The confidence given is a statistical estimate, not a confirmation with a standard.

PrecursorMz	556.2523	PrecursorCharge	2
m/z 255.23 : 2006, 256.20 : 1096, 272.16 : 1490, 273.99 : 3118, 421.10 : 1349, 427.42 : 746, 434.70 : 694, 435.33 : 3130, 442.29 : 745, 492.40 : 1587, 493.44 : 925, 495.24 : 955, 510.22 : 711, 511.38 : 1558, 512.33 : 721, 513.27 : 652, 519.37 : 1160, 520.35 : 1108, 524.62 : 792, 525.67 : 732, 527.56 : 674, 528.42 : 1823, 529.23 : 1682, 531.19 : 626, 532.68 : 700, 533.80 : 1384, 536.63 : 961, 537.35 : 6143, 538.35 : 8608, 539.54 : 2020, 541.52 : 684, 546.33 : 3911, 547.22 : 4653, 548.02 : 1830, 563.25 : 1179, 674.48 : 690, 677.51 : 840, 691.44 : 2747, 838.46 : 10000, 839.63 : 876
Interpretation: [Carbamidomethyl]-TDFQQGC[Carbamidomethyl]AK
Conf.: 0.50
Not ruled out: TD[Carbamidomethyl]FQQGC[Carbamidomethyl]AK, 0.20
The doubt is over which residue is modified.
Neutral mass: 1110.490 Da
Matched peaks, taking the likeliest candidate: {"b2": 273.99, "b3": 421.10, "y4": 435.33, "b4-18": 531.19, "prec-18(2+)": 547.22, "y5": 563.25, "y6-17": 674.48, "b5": 677.51, "y6": 691.44, "y7": 838.46, "y7 M+1": 839.63}

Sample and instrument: Material from Mus musculus was analysed. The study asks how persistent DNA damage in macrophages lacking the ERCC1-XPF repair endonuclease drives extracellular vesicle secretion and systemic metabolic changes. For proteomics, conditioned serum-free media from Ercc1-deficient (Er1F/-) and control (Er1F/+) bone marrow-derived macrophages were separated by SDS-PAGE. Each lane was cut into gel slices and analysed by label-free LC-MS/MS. Sample conditions: run type: fraction series; material: bone marrow-derived macrophage conditioned medium; medium: serum-free medium; time: 24 hours culture; extract: SDS-PAGE gel slices, in-gel trypsin digest. The protease here was trypsin. Source instrument: LTQ Orbitrap. Fragments were measured at unit resolution, so match them within 0.5 m/z.